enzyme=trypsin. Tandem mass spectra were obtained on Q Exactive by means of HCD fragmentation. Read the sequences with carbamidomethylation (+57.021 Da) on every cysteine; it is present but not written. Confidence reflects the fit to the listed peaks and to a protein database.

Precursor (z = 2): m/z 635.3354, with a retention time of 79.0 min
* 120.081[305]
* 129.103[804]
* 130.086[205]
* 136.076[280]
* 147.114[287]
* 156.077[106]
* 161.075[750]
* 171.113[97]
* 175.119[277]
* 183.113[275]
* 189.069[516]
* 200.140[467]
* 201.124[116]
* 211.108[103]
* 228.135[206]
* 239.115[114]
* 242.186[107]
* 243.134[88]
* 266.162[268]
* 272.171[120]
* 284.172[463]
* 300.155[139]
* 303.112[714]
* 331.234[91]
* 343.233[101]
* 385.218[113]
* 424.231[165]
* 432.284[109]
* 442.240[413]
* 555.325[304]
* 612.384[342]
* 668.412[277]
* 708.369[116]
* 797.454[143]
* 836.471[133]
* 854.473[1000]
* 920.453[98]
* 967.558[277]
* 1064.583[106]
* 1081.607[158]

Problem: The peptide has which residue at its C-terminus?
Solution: K (lysine).

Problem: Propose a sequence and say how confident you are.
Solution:
1. GMNLGELLGTHK: almost certain, 99%

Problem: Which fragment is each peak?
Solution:
  147.114 y1
  284.172 y2
  385.218 y3
  442.240 y4
  555.325 y5
  668.412 y6
  797.454 y7
  854.473 y8
  967.558 y9
  1081.607 y10
  189.069 b2
  303.112 b3
  129.103 y1-H2O
  130.086 y1-NH3
  266.162 y2-H2O
  424.231 y4-H2O
  836.471 y8-H2O
  1064.583 y10-NH3
  161.075 a2
  171.113 internal-LG
  200.140 internal-NL-CO
  228.135 internal-NL
  239.115 internal-TH
  243.134 internal-EL
  300.155 internal-LGE

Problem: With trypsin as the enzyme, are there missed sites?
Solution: Zero missed sites.

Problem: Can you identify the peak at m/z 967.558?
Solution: m/z 967.558: y9, the last 9 residues (LGELLGTHK), charge 1+.

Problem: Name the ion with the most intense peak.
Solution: The ion y8 accounts for m/z 854.473: the last 8 residues (GELLGTHK), charge 1+.